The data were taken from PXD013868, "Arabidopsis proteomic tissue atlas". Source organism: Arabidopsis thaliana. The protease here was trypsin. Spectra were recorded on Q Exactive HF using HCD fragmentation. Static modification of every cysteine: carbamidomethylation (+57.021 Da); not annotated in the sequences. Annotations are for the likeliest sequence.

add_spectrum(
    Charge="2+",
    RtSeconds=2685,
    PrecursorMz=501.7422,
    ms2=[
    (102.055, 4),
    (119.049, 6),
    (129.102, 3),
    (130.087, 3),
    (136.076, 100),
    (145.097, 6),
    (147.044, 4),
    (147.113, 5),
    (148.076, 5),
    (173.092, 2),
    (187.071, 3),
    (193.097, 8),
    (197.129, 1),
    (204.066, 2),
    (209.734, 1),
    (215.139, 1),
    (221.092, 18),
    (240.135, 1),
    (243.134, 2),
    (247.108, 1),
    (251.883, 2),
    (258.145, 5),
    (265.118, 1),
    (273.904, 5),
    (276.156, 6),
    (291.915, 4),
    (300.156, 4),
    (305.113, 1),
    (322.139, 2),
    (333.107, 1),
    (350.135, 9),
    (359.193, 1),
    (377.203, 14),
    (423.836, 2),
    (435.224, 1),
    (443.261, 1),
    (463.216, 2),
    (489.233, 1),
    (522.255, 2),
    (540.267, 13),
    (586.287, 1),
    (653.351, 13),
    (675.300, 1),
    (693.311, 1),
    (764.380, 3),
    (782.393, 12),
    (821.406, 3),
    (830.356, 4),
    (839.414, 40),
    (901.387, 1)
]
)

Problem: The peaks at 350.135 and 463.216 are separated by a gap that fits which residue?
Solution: Taking the difference yields 113.081, in agreement with leucine or isoleucine (L/I), residue mass 113.084.

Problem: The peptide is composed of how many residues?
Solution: Length: 8 residues.

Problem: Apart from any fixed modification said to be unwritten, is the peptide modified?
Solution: No.

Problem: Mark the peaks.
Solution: {"102.055": "imm(E)", "129.102": "y1-H2O", "130.087": "y1-NH3", "136.076": "imm(Y)", "147.113": "y1", "187.071": "internal GE", "193.097": "a2", "215.139": "internal EL-CO", "221.092": "b2", "243.134": "internal EL", "247.108": "internal YT-H2O", "258.145": "y2-H2O", "265.118": "internal YT", "276.156": "y2", "300.156": "internal GEL", "322.139": "a3", "350.135": "b3", "359.193": "y3-H2O", "377.203": "y3", "435.224": "a4", "463.216": "b4", "522.255": "y4-H2O", "540.267": "y4", "653.351": "y5", "764.380": "y6-H2O", "782.393": "y6", "821.406": "y7-H2O", "839.414": "y7"}

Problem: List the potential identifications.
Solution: YGELYTEK, probability 99%

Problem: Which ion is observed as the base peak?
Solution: The ion imm(Y) gives the peak at m/z 136.076; it corresponds to the immonium ion of tyrosine.

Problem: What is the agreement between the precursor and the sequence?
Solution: Expected m/z 501.7426; deviation -0.7 ppm.